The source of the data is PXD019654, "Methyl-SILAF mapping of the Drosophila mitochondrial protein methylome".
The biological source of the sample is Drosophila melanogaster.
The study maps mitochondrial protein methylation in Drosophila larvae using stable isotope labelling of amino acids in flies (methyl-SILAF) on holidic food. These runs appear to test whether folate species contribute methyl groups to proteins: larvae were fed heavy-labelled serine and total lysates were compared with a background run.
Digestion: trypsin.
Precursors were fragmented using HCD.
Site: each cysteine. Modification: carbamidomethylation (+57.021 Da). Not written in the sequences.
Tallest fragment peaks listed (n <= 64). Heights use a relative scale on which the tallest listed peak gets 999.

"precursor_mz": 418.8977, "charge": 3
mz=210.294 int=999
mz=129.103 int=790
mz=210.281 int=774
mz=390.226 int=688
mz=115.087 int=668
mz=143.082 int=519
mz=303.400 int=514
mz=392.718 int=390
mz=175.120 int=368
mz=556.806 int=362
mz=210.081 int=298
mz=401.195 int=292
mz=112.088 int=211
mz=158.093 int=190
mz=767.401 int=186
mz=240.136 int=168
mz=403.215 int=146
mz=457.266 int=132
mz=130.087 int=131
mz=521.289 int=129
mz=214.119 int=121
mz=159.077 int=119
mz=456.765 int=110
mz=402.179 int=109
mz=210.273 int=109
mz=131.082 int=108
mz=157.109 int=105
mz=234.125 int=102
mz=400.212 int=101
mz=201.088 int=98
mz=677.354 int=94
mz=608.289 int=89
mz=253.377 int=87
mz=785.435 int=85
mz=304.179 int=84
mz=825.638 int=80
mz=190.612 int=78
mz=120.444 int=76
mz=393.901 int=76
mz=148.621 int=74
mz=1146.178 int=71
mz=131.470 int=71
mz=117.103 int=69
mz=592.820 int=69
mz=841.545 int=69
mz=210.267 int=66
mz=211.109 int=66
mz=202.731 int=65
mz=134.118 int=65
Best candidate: AAAEKPAGRPMR, near certain, 99%
Bond coverage: 6 of 11
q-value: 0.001
Protein: Reduction of Rh1, isoform A (roh, Q0E8X7)
Protein's organism: Drosophila melanogaster
Neutral mass: 1253.671 Da
Residues whose order the peaks leave open: P6-R9, P10-M11
Assignments: 112.088: immonium R-NH3 | 115.087: a2 | 143.082: b2 | 157.109: y1-H2O | 158.093: y1-NH3 | 175.120: y1 | 214.119: b3 | 392.718: y7(2+) | 403.215: y3 | 456.765: y8(2+) | 521.289: y9(2+) | 556.806: y10(2+) | 767.401: y7-NH3